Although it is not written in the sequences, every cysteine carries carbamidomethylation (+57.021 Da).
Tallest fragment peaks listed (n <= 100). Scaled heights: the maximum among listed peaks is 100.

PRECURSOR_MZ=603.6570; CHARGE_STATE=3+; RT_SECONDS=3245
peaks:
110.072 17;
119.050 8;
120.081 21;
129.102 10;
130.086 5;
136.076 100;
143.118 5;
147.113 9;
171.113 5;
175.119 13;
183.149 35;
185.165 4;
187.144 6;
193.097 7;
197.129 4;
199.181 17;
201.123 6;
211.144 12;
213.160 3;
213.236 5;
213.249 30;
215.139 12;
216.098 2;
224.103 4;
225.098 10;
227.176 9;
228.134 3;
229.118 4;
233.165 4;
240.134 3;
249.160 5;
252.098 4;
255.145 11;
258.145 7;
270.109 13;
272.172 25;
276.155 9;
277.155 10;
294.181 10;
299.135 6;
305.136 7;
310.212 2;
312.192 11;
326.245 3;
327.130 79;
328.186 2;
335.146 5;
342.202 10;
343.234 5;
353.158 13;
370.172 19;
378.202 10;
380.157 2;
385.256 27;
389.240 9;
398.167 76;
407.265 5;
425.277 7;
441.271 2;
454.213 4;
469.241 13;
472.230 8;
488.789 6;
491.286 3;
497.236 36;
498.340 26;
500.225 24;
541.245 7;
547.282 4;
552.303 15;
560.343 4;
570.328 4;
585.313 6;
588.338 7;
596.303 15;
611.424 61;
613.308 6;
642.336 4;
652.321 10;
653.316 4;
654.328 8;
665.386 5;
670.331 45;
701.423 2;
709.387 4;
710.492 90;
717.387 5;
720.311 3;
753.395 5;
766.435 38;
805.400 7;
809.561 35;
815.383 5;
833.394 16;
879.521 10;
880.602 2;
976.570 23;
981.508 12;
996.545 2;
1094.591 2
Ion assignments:
147.113	y1 +K
276.155	y2 +E
389.240	y3 +I
552.303	y4 +Y
665.386	y5 +L
766.435	y6 +T
879.521	y7 +I
976.570	y8 +P
488.789	y8(2+)
225.098	b2 +HS
353.158	b3 +Q
500.225	b4 +F
613.308	b5 +I
670.331	b6 +G
833.394	b7 +Y
129.102	y1-18
130.086	y1-17
258.145	y2-18
335.146	b3-18
652.321	b6-18
815.383	b7-18
472.230	a4
585.313	a5
642.336	a6
805.400	a7
294.181	PIT-18 internal
312.192	PIT internal
378.202	TLY internal
425.277	PITL internal
491.286	ITLY internal
588.338	PITLY internal
701.423	PITLYI internal
110.072	H immonium
120.081	F immonium
136.076	Y immonium
Peptide call: HSQFIGYPITLYIEK (0.35); else HSQFIGYPITLYLEK (0.30); else HSQFLGYPITLYLEK (0.30)
Precursor neutral mass: 1807.949 Da

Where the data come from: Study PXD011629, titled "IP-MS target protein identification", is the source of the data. Digestion protease: trypsin. The fragmentation method was HCD.